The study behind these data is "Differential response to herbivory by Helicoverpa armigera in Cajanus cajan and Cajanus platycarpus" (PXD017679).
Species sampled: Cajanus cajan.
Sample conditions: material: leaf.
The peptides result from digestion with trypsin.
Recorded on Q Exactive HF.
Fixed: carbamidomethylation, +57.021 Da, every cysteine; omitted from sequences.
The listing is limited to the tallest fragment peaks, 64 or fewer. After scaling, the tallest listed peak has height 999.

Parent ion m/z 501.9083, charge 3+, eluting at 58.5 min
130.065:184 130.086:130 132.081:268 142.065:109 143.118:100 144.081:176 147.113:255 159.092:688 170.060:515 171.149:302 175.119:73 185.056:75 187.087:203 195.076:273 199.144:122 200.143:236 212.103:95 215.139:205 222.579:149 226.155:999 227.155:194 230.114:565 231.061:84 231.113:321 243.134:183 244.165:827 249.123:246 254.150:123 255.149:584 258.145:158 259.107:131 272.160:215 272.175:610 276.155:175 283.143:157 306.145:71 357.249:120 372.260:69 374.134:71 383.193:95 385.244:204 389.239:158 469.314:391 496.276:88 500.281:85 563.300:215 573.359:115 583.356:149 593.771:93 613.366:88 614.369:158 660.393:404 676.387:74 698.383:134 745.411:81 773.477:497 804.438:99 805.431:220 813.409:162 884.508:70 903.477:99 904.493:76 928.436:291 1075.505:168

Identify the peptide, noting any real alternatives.
WIEFDDDNPKPK - very high

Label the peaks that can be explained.
147.113 (y1); 244.165 (y2); 372.260 (y3); 469.314 (y4); 583.356 (y5); 698.383 (y6); 813.409 (y7); 928.436 (y8); 1075.505 (y9); 130.086 (y1-17); 226.155 (y2-18); 593.771 (y10-18^2+); 272.175 (a2); 159.092 (W immonium)

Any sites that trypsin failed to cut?
Count: 0.